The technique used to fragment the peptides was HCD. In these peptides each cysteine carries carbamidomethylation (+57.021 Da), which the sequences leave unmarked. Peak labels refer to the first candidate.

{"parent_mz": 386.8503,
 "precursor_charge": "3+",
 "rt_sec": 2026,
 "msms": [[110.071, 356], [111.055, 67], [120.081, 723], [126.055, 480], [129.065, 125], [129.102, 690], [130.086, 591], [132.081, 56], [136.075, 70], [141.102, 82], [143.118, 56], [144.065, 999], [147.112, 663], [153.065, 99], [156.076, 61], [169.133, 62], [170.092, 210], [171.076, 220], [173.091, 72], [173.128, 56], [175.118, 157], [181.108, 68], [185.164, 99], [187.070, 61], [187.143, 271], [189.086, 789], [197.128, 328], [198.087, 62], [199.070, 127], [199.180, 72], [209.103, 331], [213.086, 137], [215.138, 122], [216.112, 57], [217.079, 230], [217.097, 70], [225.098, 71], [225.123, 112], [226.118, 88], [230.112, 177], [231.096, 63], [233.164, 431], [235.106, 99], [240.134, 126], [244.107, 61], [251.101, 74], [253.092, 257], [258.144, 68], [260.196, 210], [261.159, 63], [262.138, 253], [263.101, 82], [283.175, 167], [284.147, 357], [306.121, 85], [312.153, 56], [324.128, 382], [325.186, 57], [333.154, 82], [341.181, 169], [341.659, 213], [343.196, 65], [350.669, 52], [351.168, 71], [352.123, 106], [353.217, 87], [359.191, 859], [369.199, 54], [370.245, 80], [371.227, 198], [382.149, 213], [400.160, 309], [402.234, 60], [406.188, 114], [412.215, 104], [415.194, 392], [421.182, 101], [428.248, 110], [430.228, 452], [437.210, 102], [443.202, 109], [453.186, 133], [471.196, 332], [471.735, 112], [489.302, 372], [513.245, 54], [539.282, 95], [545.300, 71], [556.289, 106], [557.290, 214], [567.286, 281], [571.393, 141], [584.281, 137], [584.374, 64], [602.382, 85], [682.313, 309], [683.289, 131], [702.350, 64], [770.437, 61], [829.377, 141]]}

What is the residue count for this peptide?
Length: 10 residues.

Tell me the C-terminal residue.
Lysine, symbol K.

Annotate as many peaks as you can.
- y1 +K, 147.112
- y2 +D, 262.138
- y3 +P, 359.191
- y4 +A, 430.228
- y5 +H, 567.286
- y5++, 284.147
- y6 +D, 682.313
- y6++, 341.659
- y7 +F, 829.377
- y7++, 415.194
- y8++ +L, 471.735
- b2 +DT, 217.079
- y1-H2O, 129.102
- y1-NH3, 130.086
- y3-H2O, 341.181
- y4-H2O, 412.215
- y7-H2O++, 406.188
- b2-H2O, 199.070
- b3-H2O, 312.153
- a2, 189.086
- internal-DHA, 324.128
- internal-FDH, 400.160
- internal-DHAP, 421.182
- internal-FDHA, 471.196
- internal-LFDH, 513.245
- imm. H, 110.071
- imm. F, 120.081

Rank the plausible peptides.
DTLFDHAPDK
Confidence: 0.99

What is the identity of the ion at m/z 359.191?
The ion y3 gives the peak at m/z 359.191; it corresponds to the last 3 residues (PDK), charge 1+.

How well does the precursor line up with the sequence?
Theoretical m/z = 386.8524, thus error = -5.4 ppm.

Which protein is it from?
Alpha-parvin (PARVA, Q9NVD7), residues 251 to 260 (other genes whose proteins hold it: 1).